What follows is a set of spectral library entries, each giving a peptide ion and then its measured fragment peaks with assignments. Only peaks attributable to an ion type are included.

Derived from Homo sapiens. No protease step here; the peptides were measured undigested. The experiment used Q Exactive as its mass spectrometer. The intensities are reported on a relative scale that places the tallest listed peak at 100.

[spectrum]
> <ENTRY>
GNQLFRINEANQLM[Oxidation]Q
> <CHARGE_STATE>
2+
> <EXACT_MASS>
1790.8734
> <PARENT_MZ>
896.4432
120.081|6.6 "F immonium";
130.050|6.2 "y1-NH3";
147.076|17.5 "y1";
230.114|15.3 "y2-CH4SO";
233.164|16.3 "internal LF-CO";
261.127|18.5 "internal LM[Oxidation]";
261.158|9.0 "internal LF";
294.112|80.0 "y2";
300.129|10.3 "b3";
356.194|9.5 "internal NQL";
407.196|23.2 "y3";
684.840|11.1 "b12-NH3²⁺";
829.468|17.7 "b7";
943.507|22.2 "b8";
1072.550|57.9 "b9";
1143.586|52.6 "b10";
1257.636|18.6 "b11";
1357.700|12.8 "a12";
1385.705|95.3 "b12";
1470.785|32.5 "a13";
1498.792|100.0 "b13"
Reliability: 99%